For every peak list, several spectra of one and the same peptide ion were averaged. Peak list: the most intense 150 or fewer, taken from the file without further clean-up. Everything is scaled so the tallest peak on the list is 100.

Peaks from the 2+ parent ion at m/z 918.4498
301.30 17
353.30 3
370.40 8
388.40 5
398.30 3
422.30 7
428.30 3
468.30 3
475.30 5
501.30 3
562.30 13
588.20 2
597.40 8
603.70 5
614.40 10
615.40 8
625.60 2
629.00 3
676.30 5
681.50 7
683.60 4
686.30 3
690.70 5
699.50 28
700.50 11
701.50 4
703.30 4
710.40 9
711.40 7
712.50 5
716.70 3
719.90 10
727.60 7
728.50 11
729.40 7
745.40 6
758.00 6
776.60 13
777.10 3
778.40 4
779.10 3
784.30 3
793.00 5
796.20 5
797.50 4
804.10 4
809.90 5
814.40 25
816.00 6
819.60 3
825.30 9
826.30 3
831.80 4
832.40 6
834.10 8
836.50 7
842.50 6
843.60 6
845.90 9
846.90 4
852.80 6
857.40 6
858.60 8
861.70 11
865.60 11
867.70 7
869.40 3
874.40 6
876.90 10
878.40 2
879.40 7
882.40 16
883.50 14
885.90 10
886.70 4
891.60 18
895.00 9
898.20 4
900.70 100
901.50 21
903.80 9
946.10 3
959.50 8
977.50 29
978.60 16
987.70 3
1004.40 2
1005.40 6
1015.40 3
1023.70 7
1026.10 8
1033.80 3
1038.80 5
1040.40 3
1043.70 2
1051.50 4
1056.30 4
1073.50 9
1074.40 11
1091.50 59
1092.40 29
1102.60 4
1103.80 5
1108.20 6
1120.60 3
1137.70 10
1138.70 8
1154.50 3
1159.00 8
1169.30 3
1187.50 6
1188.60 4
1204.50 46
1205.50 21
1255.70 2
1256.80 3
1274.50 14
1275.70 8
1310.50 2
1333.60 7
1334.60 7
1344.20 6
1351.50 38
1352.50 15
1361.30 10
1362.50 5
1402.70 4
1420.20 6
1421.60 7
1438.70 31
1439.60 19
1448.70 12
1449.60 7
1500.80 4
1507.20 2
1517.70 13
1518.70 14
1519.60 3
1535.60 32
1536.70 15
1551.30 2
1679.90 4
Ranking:
1. LGNLSFLNYDHSSSPGK 0.99
Modifications: none
Formula: C81H122N22O27
Calculated monoisotopic mass: 1834.8850 Da
Matched intensity: 50%
Bond coverage: 12 of 16
Protein: UPF0744 protein C106.03 (SPBC106.03, Q9URV8)
Protein positions: 269-285
Taxon: Schizosaccharomyces pombe
Peak labels:
m/z 1091.50: y10
m/z 1204.50: y11
m/z 1351.50: y12
m/z 1535.60: b14
m/z 1438.70: y13
m/z 977.50: y9
m/z 1092.40: y10 M+1
m/z 699.50: y7
m/z 814.40: y8
m/z 1205.50: y11 M+1
m/z 1439.60: y13 M+1
m/z 301.30: y3
m/z 978.60: y9 M+1
m/z 1536.70: b14 M+1
m/z 1352.50: y12 M+1
m/z 1518.70: b14-NH3
m/z 1274.50: b11
m/z 776.60: y14++
m/z 1517.70: b14-H2O
m/z 562.30: y6
m/z 1448.70: b13
m/z 700.50: y7 M+1
m/z 728.50: b7-NH3
m/z 1074.40: y10-NH3
m/z 614.40: b6-H2O
m/z 1137.70: b10
m/z 719.90: y13++
m/z 1073.50: y10-H2O
m/z 1138.70: b10 M+1
m/z 959.50: y9-H2O
m/z 1275.70: b11 M+1
m/z 1449.60: b13 M+1
m/z 1334.60: y12-NH3
m/z 729.40: b7-NH3 M+1
m/z 745.40: b7
m/z 842.50: b8-NH3
m/z 475.30: y5
m/z 388.40: y4
m/z 1120.60: b10-NH3
m/z 468.30: b5-NH3
m/z 398.30: b4
m/z 1519.60: b14-NH3 M+1

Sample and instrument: The material is from Schizosaccharomyces pombe. Ions fragmented via CID. Low-resolution MS/MS; allow 0.5 m/z on fragment masses.